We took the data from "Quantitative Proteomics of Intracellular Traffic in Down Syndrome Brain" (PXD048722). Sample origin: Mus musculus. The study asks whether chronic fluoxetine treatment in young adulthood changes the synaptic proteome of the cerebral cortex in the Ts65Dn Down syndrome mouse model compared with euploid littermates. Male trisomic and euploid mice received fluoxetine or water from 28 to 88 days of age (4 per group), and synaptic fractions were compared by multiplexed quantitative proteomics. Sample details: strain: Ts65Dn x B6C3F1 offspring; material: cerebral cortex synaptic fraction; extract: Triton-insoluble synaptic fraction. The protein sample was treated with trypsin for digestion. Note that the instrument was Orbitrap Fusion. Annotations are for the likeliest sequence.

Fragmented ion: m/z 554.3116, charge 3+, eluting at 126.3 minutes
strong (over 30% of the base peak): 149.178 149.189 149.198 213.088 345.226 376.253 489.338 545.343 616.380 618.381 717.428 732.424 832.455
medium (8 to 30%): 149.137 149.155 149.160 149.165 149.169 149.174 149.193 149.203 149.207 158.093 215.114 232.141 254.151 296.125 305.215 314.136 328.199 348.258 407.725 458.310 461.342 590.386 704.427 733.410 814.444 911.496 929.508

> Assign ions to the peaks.
232.14  y2 +GR
345.23  y3 +L
458.31  y4 +L
545.34  y5 +S
616.38  y6 +A
717.43  y7 +T
832.46  y8 +D
929.51  y9 +P
376.25  b1 +[TMTpro]-A
489.34  b2 +L
618.38  b3 +E
732.42  b4 +N
158.09  y1-17
215.11  y2-17
328.20  y3-17
814.44  y8-18
407.73  y8-18^2+
911.50  y9-18
348.26  a1
461.34  a2
590.39  a3
704.43  a4
213.09  int(PD)
296.13  int(PDT-18)
314.14  int(PDT)
305.22  cleaved tag

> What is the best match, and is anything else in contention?
[TMTpro]-ALENPDTASLLGR
Confidence: secure

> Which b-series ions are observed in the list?
b1, b2, b3 and b4.